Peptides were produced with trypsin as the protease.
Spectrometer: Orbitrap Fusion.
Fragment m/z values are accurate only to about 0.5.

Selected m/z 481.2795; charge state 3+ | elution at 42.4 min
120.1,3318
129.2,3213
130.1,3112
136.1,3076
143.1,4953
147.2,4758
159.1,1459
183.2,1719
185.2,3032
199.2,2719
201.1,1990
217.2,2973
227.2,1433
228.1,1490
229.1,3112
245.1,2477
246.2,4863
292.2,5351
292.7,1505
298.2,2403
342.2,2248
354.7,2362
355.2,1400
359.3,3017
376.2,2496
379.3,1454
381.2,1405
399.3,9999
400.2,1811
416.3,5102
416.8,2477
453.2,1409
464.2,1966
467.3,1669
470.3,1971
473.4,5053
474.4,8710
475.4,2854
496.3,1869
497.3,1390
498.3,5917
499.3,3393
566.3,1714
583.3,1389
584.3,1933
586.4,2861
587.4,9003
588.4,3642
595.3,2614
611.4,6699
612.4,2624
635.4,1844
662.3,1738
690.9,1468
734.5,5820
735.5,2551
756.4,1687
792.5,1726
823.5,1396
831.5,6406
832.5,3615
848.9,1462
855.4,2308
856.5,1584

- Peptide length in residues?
  The peptide is 12 residues long.

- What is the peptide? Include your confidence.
  FNHVLPFIDIVK
Conf.: 99%

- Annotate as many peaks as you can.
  {"b3": 399.3, "y5": 587.4, "y4": 474.4, "b5": 611.4, "y7": 831.5, "b4": 498.3, "y6": 734.5, "y7++": 416.3, "y2": 246.2, "y1": 147.2, "y5 M+1": 588.4, "y7 M+1": 832.5, "F immonium": 120.1, "y1-H2O": 129.2, "y3": 359.3, "y4 M+1": 475.4, "b5 M+1": 612.4, "y6 M+1": 735.5, "b2-NH3": 245.1, "b6++": 354.7, "b7": 855.4, "a4": 470.3, "b3 M+1": 400.2, "b7 M+1": 856.5, "b3-H2O": 381.2}

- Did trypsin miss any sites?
  Zero.

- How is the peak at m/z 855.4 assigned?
  mz=855.4; ion=b7; description=the first 7 residues (FNHVLPF), charge 1+

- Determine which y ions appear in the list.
  y1, y2, y3, y4, y5, y6 and y7.

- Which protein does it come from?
  7-carboxy-7-deazaguanine synthase (queE, A9A528), residues 112 to 123.